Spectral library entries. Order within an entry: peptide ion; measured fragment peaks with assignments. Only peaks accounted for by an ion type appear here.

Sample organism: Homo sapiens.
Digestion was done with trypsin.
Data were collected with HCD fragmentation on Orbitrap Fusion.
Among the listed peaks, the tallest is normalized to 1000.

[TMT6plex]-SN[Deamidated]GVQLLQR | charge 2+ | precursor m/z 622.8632
101.071 [57] (Imm-Q)
175.119 [324] (y1+)
230.170 [460] (tag ion)
286.151 [89] (y2-NH3+)
303.177 [45] (y2+)
317.202 [108] (b1+)
399.235 [57] (y3-NH3+)
432.229 [910] (b2+)
489.251 [54] (b3+)
588.320 [88] (b4+)
613.852 [75] (prec-H2O++)
614.352 [97] (prec-NH3++)
716.377 [239] (b5+)
813.495 [1000] (y7+)
829.464 [240] (b6+)
928.522 [159] (y8+)
942.545 [147] (b7+)
1070.599 [76] (b8+)
How sure: 0.99

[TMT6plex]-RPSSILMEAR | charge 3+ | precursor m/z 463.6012
102.055 [56] (Imm-E)
104.053 [104] (Imm-M)
112.087 [66] (Imm-R-NH3)
158.092 [160] (y1-NH3+)
175.119 [400] (y1+)
193.639 [104] (b1++)
229.129 [118] (y2-NH3+)
230.170 [108] (tag ion)
246.156 [1000] (y2+)
261.090 [60] (internal ME)
329.197 [141] (b4++)
375.198 [204] (y3+)
385.739 [155] (b5++)
386.271 [48] (b1+)
442.281 [499] (b6++)
457.597 [166] (prec-H2O+++)
506.239 [569] (y4+)
507.801 [457] (b7++)
553.329 [75] (b3-NH3+)
572.323 [856] (b8++)
607.843 [110] (b9++)
619.323 [626] (y5+)
640.361 [434] (b4-NH3+)
657.388 [47] (b4+)
732.407 [155] (y6+)
742.476 [82] (a5+)
753.446 [237] (b5-NH3+)
770.473 [122] (b5+)
819.437 [72] (y7+)
855.561 [65] (a6+)
866.526 [51] (b6-NH3+)
883.557 [194] (b6+)
1003.523 [162] (y9+)
1014.597 [55] (b7+)
How sure: 0.99